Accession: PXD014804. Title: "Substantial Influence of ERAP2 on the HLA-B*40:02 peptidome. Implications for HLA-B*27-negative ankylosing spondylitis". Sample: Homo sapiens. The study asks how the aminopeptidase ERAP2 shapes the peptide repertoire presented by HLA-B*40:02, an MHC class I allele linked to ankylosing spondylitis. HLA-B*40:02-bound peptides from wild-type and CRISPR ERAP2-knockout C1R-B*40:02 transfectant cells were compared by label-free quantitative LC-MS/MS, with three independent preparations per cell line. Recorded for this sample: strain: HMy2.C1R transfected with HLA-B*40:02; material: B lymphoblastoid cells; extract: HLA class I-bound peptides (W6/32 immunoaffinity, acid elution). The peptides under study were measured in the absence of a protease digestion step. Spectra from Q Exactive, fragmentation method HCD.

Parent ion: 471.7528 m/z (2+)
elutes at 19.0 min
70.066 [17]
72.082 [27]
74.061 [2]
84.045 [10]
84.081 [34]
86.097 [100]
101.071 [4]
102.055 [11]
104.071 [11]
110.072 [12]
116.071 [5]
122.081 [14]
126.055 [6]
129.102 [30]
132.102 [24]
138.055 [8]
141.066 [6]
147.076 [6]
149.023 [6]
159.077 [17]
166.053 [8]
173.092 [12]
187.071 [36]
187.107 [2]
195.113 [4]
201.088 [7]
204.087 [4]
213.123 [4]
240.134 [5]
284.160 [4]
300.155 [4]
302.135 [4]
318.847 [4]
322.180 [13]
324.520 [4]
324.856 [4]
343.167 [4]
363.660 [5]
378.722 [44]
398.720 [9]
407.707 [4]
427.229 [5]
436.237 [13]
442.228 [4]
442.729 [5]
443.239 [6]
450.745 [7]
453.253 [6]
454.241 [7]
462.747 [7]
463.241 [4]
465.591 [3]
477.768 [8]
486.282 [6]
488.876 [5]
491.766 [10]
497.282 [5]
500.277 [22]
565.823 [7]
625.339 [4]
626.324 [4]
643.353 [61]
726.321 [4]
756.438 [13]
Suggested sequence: GELPRKDGA - confident
Elemental formula: C39H67N13O14
Precursor error: -2.1 ppm
Bond coverage: 5 of 8
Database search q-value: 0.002
Protein: Rho GTPase-activating protein 45 (ARHGAP45, Q92619)
Residues: 30-38
Precursor neutral mass: 941.491 Da
Order not shown by the fragments: P4-D7
Interpreted peaks:
147.08  y2
643.35  y6
322.18  y6++
756.44  y7
378.72  y7++
443.24  y8++
187.07  b2
300.16  b3
398.72  b7++
427.23  b8++
625.34  y6-H2O
626.32  y6-NH3
159.08  a2
462.75  p-H2O++
463.24  p-NH3++
497.28  internal PRKD
70.07  imm(P)
84.05  imm(E-H2O)
84.08  imm(K-NH3)
86.10  imm(L/I)
102.06  imm(E)